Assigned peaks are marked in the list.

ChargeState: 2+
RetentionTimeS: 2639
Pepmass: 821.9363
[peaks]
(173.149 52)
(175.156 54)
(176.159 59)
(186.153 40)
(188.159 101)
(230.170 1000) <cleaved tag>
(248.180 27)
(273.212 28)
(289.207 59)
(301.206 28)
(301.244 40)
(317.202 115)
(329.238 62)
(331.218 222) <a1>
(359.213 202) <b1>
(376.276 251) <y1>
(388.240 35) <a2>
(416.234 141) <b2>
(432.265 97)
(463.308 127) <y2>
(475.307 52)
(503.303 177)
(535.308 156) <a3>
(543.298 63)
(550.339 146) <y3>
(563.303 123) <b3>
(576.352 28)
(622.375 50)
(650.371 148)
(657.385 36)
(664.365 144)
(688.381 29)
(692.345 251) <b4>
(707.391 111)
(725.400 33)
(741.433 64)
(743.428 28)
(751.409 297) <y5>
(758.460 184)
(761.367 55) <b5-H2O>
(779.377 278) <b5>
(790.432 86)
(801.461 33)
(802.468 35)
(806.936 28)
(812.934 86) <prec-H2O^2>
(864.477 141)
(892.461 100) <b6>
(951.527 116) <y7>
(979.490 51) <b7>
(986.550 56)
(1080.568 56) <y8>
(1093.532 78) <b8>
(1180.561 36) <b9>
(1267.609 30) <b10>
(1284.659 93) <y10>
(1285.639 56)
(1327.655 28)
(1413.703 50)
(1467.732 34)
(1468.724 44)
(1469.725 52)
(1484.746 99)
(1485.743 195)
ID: (tmt)-EGFESISNSSK(tmt) [99%]
Monoisotopic mass: 1641.8616 Da | Precursor error: -2.1 ppm | Explained intensity: 58% | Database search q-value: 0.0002 | Neutral mass: 1641.858 Da | Residues the ladder does not order: none

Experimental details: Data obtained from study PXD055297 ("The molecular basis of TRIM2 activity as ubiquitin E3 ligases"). Species in the dataset: Homo sapiens and Mus musculus. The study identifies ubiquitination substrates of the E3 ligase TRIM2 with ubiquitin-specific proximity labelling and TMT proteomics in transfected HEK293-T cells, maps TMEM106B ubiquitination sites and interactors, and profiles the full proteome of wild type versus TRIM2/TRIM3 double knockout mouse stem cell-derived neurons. Lysis, reduction/alkylation, SP3 trypsin digestion, TMT isobaric labelling, pooling, offline high pH reversed-phase fractionation; nanoLC C18 with DDA on Orbitrap Fusion Lumos, positive mode. Conditions of this sample: method: TMT isobaric labelling, high pH reversed-phase fractionation, nanoLC-MS/MS DDA; fraction: fraction 10. Protein digestion was performed with trypsin. Peptides were fragmented with HCD.